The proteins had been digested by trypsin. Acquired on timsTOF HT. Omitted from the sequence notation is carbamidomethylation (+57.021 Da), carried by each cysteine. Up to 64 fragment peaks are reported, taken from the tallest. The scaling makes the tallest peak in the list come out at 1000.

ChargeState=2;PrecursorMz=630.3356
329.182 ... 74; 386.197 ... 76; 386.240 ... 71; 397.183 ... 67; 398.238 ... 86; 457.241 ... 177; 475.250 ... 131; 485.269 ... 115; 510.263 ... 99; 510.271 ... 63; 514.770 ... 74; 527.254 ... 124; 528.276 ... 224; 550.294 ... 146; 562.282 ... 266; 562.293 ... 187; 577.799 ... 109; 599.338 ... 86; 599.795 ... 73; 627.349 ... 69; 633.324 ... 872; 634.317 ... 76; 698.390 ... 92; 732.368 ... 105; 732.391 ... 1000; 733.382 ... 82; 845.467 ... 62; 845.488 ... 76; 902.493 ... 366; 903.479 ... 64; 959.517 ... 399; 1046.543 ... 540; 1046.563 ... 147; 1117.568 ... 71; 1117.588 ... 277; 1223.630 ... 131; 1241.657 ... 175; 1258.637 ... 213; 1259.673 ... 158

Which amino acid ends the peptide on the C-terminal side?
K = lysine.

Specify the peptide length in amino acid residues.
14 amino acid residues.

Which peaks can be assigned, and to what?
329.182 y3-NH3, 397.183 b6-H2O, 457.241 y4-H2O, 475.250 y4, 510.263 b7-H2O, 514.770 y11-H2O^2+, 528.276 b7, 550.294 y12-H2O^2+, 562.282 y5, 627.349 b8, 633.324 y6, 698.390 b9, 732.391 y7, 845.467 y8, 902.493 y9, 959.517 y10, 1046.543 y11, 1117.588 y12

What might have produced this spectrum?
AAASGGLVASEQAK
Confidence: high